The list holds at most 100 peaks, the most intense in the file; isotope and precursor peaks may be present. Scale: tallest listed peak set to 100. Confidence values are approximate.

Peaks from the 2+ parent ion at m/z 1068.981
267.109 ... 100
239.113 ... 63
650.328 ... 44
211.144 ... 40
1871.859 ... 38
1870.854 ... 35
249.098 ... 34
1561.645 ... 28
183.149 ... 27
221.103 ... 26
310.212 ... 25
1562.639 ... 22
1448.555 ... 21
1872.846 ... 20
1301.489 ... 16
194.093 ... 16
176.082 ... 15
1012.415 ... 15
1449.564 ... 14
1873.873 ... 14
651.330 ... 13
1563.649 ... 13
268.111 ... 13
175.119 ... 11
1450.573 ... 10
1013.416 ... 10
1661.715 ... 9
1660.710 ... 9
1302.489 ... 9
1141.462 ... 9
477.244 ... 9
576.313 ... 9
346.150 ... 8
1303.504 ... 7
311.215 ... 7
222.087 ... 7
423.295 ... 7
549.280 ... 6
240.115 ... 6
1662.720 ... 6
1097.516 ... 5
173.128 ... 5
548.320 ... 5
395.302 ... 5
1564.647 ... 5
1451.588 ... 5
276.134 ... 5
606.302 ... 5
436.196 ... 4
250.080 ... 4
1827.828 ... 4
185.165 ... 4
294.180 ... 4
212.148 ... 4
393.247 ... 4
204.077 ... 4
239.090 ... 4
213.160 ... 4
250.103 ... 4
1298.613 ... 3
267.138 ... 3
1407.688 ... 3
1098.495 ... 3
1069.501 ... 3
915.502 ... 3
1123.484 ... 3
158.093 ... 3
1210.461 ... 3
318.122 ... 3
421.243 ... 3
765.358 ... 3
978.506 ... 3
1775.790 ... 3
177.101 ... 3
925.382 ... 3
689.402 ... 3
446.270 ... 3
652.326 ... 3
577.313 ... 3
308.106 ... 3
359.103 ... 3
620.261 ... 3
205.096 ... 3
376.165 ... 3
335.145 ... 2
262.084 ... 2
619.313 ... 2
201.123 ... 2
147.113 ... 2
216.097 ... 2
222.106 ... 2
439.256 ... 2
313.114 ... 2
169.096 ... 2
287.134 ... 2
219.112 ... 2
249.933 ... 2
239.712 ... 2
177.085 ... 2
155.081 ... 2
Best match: HEPLVLFC(cam)ESC(cam)DTLTC(cam)R
Match confidence: very strong
Not ruled out: n/a
Modified residues: carbamidomethylation on C8, carbamidomethylation on C11 and carbamidomethylation on C16 | Chemical formula: C89H141N25O30S3 | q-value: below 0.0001 | Source protein: Transcription intermediary factor 1-beta (TRIM28, Q13263) | Position in protein: 214-230 | Neutral mass: 2135.947 Da | Order not shown by the fragments: H1-E2, P3-L4
Peak annotations: 267.11 [b2], 239.11 [a2], 650.33 [y5], 211.14 [int(PL)], 1871.86 [y15 isotope], 1870.85 [y15], 249.10 [b2-H2O], 1561.65 [y12], 183.15 [int(PL-CO)], 310.21 [int(PLV)], 1562.64 [y12 isotope], 1448.56 [y11], 1301.49 [y10], 1012.42 [y8], 1449.56 [y11 isotope], 651.33 [y5 isotope], 1563.65 [y12 2nd isotope], 268.11 [b2 isotope], 175.12 [y1], 1450.57 [y11 2nd isotope], 1013.42 [y8 isotope], 1661.72 [y13 isotope], 1660.71 [y13], 1302.49 [y10 isotope], 1141.46 [y9], 477.24 [b4], 576.31 [b5], 346.15 [b3-H2O], 311.22 [int(PLV) isotope], 423.30 [int(PLVL)], 549.28 [y4], 240.12 [a2 isotope], 1662.72 [y13 2nd isotope], 548.32 [a5], 1564.65 [y12 3rd isotope], 1451.59 [y11 3rd isotope], 436.20 [y3], 185.17 [int(LV-CO)], 212.15 [int(PL) isotope], 213.16 [int(LV)], 250.10 [b2-H2O isotope], 158.09 [y1-NH3], 318.12 [y2-NH3], 765.36 [y6], 925.38 [y7], 689.40 [b6], 577.31 [b5 isotope], 308.11 [int(FC(cam))], 335.15 [y2], 262.08 [int(TC(cam))], 439.26 [int(EPLV)]

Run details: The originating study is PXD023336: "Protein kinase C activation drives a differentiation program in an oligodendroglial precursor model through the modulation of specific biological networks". Derived from Homo sapiens. Recorded for this sample: strain: MO3.13 oligodendroglial cell line; material: cells; treatment: untreated control; medium: DMEM high glucose with 10% FBS. The enzyme used for digestion was trypsin. Instrument: Q Exactive (fragmentation by HCD).